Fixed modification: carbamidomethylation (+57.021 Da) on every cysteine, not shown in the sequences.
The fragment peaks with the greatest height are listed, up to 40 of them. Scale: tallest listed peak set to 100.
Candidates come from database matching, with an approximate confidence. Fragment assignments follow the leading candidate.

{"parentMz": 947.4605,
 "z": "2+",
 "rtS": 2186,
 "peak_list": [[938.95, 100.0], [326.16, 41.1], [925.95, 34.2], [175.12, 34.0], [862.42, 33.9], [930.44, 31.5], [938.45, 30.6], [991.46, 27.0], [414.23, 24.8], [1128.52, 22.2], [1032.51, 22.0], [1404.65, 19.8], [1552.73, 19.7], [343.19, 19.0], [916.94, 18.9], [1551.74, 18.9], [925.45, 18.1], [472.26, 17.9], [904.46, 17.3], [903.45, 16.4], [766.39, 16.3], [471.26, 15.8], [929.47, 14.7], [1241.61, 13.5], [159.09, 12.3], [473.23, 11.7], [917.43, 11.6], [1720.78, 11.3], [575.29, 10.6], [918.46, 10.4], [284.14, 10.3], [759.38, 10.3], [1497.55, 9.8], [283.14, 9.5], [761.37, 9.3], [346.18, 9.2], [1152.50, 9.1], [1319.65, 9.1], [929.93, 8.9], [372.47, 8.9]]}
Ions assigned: {"immonium W": 159.09, "y1": 175.12, "b2-NH3": 326.16, "b2": 343.19, "y3": 346.18, "b3-NH3": 473.23, "y5": 575.29, "y6": 761.37, "b5": 766.39, "y7": 862.42, "b6": 903.45, "b6 M+1": 904.46, "prec-H2O++": 938.45, "prec-NH3++": 938.95, "y8": 991.46, "b7": 1032.51, "y9": 1128.52, "y10": 1241.61, "b9": 1319.65, "y11": 1404.65, "y12": 1551.74, "y12 M+1": 1552.73}
Likeliest peptide: WRFYLHETWTQGNR (0.99)
Mods: none
Elemental formula: C88H120N26O22
Error: -0.3 ppm
Explained intensity: 65%
Bond coverage: 10 of 13

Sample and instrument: The sample: run type: standard. Fragmentation by HCD. The peptides are synthetic standards.